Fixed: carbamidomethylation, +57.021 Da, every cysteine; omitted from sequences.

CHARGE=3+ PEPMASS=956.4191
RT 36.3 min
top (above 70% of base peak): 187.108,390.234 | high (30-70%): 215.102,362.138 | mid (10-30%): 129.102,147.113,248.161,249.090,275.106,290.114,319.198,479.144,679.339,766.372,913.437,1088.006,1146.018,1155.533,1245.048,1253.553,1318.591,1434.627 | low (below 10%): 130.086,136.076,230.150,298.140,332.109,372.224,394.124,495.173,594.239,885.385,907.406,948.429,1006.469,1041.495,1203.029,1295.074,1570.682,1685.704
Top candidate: DVM[Oxidation]TDDYVVKDHDYNQFSAW[Dioxidation]AATK (prob. 90%)
Modified residues: oxidation on M3 and dioxidation on W20
Molecular formula: C125H179N31O45S
Precursor neutral mass: 2866.235 Da
Residues whose order the peaks leave open: D1-V2, A19-W20
Interpreted peaks: y1+ 147.11; y2+ 248.16; y3+ 319.20; y4+ 390.23; y6+ 679.34; y7+ 766.37; y8+ 913.44; y9+ 1041.50; y10+ 1155.53; y11+ 1318.59; y13+ 1570.68; y14+ 1685.70; y15++ 907.41; y17++ 1006.47; y18++ 1088.01; y20++ 1203.03; y21++ 1253.55; b2+ 215.10; b3+ 362.14; b12+ 1434.63; y1-H2O+ 129.10; y1-NH3+ 130.09; y2-H2O+ 230.15; y4-H2O+ 372.22; y16-NH3++ 948.43; y21-NH3++ 1245.05; b3-CH4SO+ 298.14; a2+ 187.11; int M[Oxidation]T 249.09; int AW[Dioxidation] 290.11; int TDD 332.11; int DDY 394.12; int M[Oxidation]TDD 479.14; int TDDY 495.17; immonium Y 136.08

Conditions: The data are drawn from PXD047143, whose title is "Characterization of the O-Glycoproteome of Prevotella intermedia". The specimen is from Prevotella intermedia ATCC 25611 = DSM 20706. Protease: trypsin. Spectrometer: Orbitrap Fusion Lumos.